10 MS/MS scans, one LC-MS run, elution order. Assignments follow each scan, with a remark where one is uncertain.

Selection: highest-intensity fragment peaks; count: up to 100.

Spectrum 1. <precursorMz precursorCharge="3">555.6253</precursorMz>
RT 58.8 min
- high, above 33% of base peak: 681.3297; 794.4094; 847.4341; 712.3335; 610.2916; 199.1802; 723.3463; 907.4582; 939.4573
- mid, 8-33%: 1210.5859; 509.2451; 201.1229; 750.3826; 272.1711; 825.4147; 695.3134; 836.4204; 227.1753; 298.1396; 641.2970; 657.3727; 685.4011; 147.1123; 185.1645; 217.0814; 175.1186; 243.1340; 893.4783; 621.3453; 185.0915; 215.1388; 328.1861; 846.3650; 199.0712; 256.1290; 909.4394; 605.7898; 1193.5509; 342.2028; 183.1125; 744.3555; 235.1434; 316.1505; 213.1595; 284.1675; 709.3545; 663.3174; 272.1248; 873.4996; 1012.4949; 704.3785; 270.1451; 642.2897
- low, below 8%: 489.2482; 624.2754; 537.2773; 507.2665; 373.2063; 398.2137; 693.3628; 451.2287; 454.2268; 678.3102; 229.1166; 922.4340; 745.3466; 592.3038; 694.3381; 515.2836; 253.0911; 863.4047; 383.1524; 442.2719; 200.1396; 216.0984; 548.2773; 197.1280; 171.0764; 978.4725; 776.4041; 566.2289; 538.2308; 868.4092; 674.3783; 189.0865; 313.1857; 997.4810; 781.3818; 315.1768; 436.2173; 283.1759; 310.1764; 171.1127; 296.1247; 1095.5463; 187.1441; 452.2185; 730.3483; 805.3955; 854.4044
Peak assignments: 147.1123 y1; 199.1802 a2; 227.1753 b2; 272.1248 internal VN(+0.98)G; 284.1675 y2; 342.2028 internal IEV; 398.2137 y3; 509.2451 y4-H2O; 548.2773 y10²⁺; 605.7898 y11²⁺; 624.2754 y5-NH3; 641.2970 y5; 695.3134 y6-NH3; 712.3335 y6; 825.4147 y7; 922.4340 y8-NH3; 939.4573 y8; 1095.5463 y10; 1193.5509 y11-NH3; 1210.5859 y11
Proposed peptides:
* IIEVN(+0.98)GVNIANENHK (very likely)
Precursor mass error: +0.7 ppm; Bonds covered: 10 of 14; Precursor neutral mass: 1663.854 Da

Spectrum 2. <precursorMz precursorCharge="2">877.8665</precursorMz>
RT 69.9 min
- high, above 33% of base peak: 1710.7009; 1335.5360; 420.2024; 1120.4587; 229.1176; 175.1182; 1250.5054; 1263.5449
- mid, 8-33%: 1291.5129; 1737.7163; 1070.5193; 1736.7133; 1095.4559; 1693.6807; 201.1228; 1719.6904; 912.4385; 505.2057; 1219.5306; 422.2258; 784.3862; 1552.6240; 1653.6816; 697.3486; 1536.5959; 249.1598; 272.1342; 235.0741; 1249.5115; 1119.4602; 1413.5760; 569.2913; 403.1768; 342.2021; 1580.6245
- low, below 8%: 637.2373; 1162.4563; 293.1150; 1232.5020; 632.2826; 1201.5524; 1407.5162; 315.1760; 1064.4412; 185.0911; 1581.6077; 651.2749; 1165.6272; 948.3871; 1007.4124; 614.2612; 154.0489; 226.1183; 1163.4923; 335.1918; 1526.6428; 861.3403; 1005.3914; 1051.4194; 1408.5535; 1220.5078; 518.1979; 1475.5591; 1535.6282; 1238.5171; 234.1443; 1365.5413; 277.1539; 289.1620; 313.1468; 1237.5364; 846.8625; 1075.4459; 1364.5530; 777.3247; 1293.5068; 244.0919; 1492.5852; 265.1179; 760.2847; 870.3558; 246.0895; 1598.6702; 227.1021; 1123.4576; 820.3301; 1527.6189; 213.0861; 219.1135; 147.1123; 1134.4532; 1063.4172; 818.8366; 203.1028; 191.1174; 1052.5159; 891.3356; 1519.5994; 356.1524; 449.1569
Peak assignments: none
Proposed peptides: no reliable match
Precursor neutral mass: 1753.718 Da

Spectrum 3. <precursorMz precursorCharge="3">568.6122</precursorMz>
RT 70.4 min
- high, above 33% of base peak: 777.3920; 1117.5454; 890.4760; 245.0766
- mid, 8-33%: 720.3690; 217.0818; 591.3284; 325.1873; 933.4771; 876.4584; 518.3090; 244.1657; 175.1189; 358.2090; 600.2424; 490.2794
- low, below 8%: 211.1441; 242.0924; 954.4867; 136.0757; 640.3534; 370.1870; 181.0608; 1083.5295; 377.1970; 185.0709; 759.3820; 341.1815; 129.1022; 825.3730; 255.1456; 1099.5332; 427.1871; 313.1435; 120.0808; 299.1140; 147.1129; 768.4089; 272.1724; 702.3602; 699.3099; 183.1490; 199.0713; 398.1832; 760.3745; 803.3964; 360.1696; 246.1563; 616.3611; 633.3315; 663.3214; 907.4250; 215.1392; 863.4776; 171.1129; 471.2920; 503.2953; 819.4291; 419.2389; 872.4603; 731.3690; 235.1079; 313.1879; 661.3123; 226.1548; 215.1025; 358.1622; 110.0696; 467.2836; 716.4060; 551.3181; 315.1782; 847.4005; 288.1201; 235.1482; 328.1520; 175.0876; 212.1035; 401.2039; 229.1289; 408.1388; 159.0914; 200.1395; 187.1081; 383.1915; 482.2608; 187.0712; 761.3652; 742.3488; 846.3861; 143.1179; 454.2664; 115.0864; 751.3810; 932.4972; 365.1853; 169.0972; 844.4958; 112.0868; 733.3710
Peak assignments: 110.0696 Imm-H; 112.0868 Imm-R-NH3; 136.0757 Imm-Y; 159.0914 Imm-W; 175.1189 y1; 187.1081 a2; 215.1025 b2; 503.2953 y4; 640.3534 y5; 751.3810 y6-NH3; 768.4089 y6; 954.4867 y7; 1083.5295 y8
Proposed peptides:
* VDEYLEWQHLNTR as its M+1 isotope (very likely)
Bonds covered: 7 of 12; Precursor neutral mass: 1702.815 Da (M+1 peak)

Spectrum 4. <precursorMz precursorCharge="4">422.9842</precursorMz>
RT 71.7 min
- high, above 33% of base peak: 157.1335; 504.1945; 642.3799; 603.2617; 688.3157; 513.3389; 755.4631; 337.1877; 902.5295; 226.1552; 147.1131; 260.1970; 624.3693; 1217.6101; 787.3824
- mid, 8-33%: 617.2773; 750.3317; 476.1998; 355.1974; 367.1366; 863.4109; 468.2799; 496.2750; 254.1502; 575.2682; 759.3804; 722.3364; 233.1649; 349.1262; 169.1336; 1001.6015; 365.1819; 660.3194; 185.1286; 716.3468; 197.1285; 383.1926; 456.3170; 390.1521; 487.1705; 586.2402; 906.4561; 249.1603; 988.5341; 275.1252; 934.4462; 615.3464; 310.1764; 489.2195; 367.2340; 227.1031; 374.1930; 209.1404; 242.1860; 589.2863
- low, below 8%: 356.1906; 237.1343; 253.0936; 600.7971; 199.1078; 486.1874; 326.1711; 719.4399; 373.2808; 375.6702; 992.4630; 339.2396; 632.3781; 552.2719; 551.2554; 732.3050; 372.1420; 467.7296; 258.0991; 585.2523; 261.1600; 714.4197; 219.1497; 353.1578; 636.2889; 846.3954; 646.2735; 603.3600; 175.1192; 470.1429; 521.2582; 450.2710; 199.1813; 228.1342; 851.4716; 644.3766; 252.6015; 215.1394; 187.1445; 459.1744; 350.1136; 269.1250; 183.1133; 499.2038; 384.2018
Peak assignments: 147.1131 y1; 157.1335 a2; 185.1286 b2; 187.1445 y3²⁺; 242.1860 y2-H2O; 254.1502 internal GT(-18.01)I; 260.1970 y2; 367.1366 internal NDH; 367.2340 internal GT(-18.01)IL; 373.2808 y3; 374.1930 internal HHV; 383.1926 internal LEGT(-18.01); 384.2018 internal HVF; 390.1521 internal DHH; 456.3170 y4; 467.7296 b8²⁺; 489.2195 internal DHHV; 504.1945 internal NDHH; 513.3389 y5; 521.2582 internal HHVF; 551.2554 b5; 624.3693 y6-H2O; 642.3799 y6; 660.3194 a6; 688.3157 b6; 755.4631 y7; 787.3824 b7; 902.5295 y8; 906.4561 a8; 934.4462 b8; 1001.6015 y9
Proposed peptides:
* ALNDHHVFLEGT(-18.01)ILK (toss-up)
* ALNDHHVFLEGT(-18.01)LLK (toss-up)
Precursor neutral mass: 1687.908 Da

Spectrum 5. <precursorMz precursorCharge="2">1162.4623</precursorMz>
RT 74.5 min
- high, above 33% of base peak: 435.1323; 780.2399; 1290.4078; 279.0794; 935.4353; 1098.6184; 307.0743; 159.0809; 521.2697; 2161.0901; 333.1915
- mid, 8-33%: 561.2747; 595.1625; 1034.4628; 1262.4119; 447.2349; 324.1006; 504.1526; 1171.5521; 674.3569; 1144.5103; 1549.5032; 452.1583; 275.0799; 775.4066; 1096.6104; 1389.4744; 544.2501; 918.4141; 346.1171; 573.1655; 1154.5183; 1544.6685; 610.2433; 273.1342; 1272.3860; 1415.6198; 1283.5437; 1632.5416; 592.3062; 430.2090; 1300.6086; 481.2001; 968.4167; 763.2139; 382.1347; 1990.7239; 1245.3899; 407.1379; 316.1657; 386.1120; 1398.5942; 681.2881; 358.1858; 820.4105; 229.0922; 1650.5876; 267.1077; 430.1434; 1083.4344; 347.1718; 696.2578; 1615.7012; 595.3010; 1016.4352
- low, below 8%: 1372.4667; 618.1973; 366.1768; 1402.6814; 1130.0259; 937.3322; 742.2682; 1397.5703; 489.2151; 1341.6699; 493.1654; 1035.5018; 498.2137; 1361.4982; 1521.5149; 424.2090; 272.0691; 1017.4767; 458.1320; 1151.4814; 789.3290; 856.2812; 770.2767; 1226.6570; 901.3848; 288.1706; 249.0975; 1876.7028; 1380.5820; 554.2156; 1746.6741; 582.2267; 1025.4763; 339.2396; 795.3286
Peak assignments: 229.0922 internal NN; 249.0975 internal EH-H2O; 267.1077 internal EH; 275.0799 internal C(+57.02)N; 279.0794 a2; 307.0743 b2; 316.1657 y2-NH3; 333.1915 y2; 346.1171 internal C(+57.02)NA; 366.1768 internal EHV; 382.1347 internal DEH; 407.1379 a3; 430.2090 y3-NH3; 435.1323 b3; 447.2349 y3; 452.1583 internal YQC(+57.02); 481.2001 internal DEHV; 498.2137 internal HVC(+57.02)T; 544.2501 y4-NH3; 561.2747 y4; 595.1625 b4; 674.3569 y5; 763.2139 b6-NH3; 775.4066 y6; 780.2399 b6; 918.4141 y7-NH3; 935.4353 y7; 1017.4767 y8-NH3; 1154.5183 y9-NH3; 1171.5521 y9; 1262.4119 a10; 1272.3860 b10-H2O; 1290.4078 b10; 1300.6086 y10; 1372.4667 b11-NH3; 1389.4744 b11; 1398.5942 y11-NH3; 1415.6198 y11; 1521.5149 a12; 1544.6685 y12; 1549.5032 b12; 1615.7012 y13; 1632.5416 b13-H2O
Proposed peptides:
* C(+39.99)YQC(+57.02)NAEDEHVC(+57.02)TLNNWK (likely)
Precursor neutral mass: 2322.910 Da

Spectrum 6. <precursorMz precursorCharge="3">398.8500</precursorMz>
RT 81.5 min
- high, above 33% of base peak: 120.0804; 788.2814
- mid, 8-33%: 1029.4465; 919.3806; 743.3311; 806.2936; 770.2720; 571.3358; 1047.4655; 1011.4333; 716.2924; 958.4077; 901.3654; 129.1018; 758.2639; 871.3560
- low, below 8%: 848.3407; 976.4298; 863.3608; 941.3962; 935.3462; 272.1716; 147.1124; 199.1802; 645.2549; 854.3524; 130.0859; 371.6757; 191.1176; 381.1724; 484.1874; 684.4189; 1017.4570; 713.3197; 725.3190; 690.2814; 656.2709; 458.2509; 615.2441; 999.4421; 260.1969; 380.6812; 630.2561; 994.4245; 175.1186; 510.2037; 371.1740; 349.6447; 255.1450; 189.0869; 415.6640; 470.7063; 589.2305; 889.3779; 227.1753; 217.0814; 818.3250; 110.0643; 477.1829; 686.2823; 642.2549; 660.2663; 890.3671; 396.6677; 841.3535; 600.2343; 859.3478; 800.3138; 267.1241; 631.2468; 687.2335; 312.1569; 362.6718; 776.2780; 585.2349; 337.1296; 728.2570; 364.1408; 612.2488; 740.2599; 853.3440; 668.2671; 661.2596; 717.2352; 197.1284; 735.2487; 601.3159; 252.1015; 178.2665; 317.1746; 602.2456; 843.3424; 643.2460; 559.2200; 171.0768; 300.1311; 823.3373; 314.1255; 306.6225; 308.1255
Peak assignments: none
Proposed peptides: none found
Precursor neutral mass: 1193.528 Da

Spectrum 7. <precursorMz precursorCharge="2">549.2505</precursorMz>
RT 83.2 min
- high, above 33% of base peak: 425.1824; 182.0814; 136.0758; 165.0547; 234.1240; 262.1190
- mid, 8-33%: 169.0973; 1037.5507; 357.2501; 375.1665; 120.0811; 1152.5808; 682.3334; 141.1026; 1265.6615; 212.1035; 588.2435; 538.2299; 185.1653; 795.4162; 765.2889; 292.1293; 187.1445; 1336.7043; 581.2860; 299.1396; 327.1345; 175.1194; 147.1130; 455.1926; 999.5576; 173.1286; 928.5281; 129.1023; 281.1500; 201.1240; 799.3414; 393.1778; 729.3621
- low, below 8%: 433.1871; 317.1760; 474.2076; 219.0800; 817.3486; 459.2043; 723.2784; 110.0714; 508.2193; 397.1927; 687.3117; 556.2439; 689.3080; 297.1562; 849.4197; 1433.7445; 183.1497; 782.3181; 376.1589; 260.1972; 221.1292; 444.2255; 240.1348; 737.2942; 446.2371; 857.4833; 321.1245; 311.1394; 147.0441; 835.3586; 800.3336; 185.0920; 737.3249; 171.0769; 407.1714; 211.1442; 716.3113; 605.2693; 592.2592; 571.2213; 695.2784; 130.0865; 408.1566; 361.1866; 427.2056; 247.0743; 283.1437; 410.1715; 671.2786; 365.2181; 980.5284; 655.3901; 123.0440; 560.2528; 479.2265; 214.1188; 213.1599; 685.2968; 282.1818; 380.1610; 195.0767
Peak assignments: 120.0811 Imm-F; 136.0758 Imm-Y; 182.0814 y1; 234.1240 a2; 262.1190 b2; 281.1500 y2; 375.1665 internal YQT-H2O; 393.1778 internal YQT; 407.1714 b3-H2O; 408.1566 b3-NH3; 425.1824 b3; 455.1926 internal YYQ; 556.2439 internal YYQT; 560.2528 a4; 571.2213 b4-NH3; 588.2435 b4; 716.3113 b5; 799.3414 b6-H2O; 800.3336 b6-NH3; 817.3486 b6
Proposed peptides:
* NFYYQTVY (near certain)
Precursor mass error: -0.1 ppm; Bonds covered: 6 of 7; Precursor neutral mass: 1096.486 Da

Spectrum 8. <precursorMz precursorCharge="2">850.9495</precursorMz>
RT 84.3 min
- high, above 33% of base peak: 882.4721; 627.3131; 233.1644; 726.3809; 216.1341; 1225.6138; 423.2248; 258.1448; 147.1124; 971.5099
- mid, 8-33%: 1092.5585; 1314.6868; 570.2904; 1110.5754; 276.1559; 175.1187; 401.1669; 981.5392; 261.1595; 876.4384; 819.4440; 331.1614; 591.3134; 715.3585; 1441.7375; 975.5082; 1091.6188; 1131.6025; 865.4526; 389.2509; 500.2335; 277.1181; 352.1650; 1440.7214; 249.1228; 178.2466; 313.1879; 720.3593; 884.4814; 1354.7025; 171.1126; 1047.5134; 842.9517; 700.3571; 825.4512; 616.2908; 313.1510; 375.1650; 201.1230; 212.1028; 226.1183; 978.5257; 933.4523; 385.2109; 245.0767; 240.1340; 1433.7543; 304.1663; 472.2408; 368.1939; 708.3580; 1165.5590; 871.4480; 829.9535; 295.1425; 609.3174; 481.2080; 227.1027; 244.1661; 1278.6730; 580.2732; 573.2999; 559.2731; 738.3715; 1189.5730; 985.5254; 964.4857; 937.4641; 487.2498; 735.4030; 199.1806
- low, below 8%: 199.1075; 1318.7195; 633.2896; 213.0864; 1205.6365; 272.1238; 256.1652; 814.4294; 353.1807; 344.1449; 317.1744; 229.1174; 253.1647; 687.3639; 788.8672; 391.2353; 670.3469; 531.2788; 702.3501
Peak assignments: 147.1124 y1; 201.1230 internal IS; 216.1341 internal SK; 229.1174 internal EV; 233.1644 a2; 245.0767 internal DE; 249.1228 internal FE-CO; 256.1652 internal VGV; 258.1448 y2-H2O; 261.1595 b2; 276.1559 y2; 277.1181 internal FE; 295.1425 internal FF; 304.1663 internal VGF; 313.1510 internal SKD-H2O; 313.1879 internal GVVG; 331.1614 internal SKD; 344.1449 internal DEV; 352.1650 internal GFF; 385.2109 internal EVGV; 401.1669 internal DEVG; 423.2248 y3; 472.2408 internal KDEV; 481.2080 internal GFFE; 570.2904 y4; 573.2999 b5-H2O; 591.3134 b5; 627.3131 y5; 702.3501 b6-H2O; 720.3593 b6; 726.3809 y6; 825.4512 y7; 865.4526 y8-NH3; 876.4384 b8; 882.4721 y8; 975.5082 b9; 981.5392 y9; 1092.5585 y10-H2O; 1110.5754 y10; 1131.6025 b11; 1225.6138 y11; 1278.6730 b12; 1440.7214 y13
Proposed peptides:
* FISKDEVGVVGFFEK (near certain)
Precursor mass error: +1.4 ppm; Bonds covered: 12 of 14; Precursor neutral mass: 1699.884 Da

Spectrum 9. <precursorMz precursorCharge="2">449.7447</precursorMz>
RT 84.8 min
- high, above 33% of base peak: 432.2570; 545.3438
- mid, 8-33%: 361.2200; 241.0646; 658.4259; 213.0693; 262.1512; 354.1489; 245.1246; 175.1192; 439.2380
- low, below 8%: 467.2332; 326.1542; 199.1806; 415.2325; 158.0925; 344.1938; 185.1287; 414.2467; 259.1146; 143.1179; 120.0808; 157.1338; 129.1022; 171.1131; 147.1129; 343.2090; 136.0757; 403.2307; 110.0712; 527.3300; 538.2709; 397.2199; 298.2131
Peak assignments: 143.1179 internal AV-CO; 157.1338 internal IA-CO; 158.0925 y1-NH3; 171.1131 internal AV; 175.1192 y1; 185.1287 internal IA; 213.0693 a2; 241.0646 b2; 245.1246 y2-NH3; 262.1512 y2; 298.2131 internal IIA; 326.1542 a3; 343.2090 y3-H2O; 344.1938 y3-NH3; 354.1489 b3; 361.2200 y3; 414.2467 y4-H2O; 415.2325 y4-NH3; 432.2570 y4; 439.2380 a4; 467.2332 b4; 527.3300 y5-H2O; 538.2709 b5; 545.3438 y5; 658.4259 y6
Proposed peptides:
* C(+39.99)PIIAVSR (likely)
Precursor neutral mass: 897.475 Da

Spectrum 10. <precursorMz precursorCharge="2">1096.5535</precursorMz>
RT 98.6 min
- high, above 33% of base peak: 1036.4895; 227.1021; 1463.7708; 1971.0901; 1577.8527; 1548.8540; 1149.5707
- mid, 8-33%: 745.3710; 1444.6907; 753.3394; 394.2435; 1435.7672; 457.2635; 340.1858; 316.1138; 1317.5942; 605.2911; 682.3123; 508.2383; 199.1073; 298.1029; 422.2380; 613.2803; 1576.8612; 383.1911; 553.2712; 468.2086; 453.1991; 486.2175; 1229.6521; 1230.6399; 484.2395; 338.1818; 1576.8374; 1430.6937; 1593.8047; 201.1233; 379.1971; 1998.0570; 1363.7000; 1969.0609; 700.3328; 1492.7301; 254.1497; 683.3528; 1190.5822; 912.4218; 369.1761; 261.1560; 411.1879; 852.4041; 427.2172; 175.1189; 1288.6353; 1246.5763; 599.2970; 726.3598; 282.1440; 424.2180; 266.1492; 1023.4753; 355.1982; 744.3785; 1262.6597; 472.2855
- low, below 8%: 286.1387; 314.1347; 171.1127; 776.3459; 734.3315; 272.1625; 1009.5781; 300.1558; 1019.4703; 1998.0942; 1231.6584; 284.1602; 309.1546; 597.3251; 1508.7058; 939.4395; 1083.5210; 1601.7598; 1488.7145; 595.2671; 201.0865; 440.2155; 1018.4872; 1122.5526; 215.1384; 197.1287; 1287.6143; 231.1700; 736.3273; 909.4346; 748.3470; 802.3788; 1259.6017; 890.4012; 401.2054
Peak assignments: none
Proposed peptides: not identified
Precursor neutral mass: 2191.092 Da

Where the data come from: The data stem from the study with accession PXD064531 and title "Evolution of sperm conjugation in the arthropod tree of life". Spermatostyles microdissected from seminal vesicles, sperm removed, solubilised in Laemmli buffer, separated by SDS-PAGE into 4 slices, in-gel trypsin digestion; nanoLC C18 90 min gradient on Orbitrap Fusion Lumos, data-dependent top-20 CID MS/MS. Sample conditions: organism: Cuerna striata; material: spermatostyles (pooled from several males); extract: SDS-PAGE gel slice, in-gel tryptic digest; fraction: gel slice 3. Digestion was done with trypsin. Acquisition instrument: Orbitrap Fusion Lumos.